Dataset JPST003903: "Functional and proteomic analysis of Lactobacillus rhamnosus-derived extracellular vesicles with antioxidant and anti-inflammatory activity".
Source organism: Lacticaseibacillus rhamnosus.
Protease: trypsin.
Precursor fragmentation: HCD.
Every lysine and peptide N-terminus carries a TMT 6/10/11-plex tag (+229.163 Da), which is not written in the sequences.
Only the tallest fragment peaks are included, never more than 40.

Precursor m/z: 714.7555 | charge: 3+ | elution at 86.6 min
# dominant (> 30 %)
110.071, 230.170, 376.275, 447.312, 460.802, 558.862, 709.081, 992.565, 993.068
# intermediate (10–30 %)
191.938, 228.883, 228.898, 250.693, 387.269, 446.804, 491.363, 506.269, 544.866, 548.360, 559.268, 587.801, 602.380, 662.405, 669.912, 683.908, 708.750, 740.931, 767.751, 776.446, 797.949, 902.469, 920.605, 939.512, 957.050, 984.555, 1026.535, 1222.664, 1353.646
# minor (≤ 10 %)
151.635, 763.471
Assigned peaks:
- 709.081: p-NH3+++
- 558.862: b6++
- 460.802: b4++
- 230.170: cleaved tag
- 447.312: y2
- 376.275: y1
- 602.380: b7++
- 776.446: y5
- 1026.535: y7
- 797.949: b10++
- 740.931: b9++
- 548.360: y3
- 387.269: b3++
- 1222.664: y9
- 662.405: y4
- 708.750: p-H2O+++
- 683.908: b8++
- 939.512: y6
- 920.605: b4
Leading candidate: SVKFPVSYNNTAK
Estimated confidence: 99%
PTMs: only the fixed ones
Chemical formula: C90[13C]12H163N20[15N]3O26
Share of listed intensity explained: 52%
Backbone bonds with an ion: 9 of 12
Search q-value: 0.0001
Precursor neutral mass: 2141.245 Da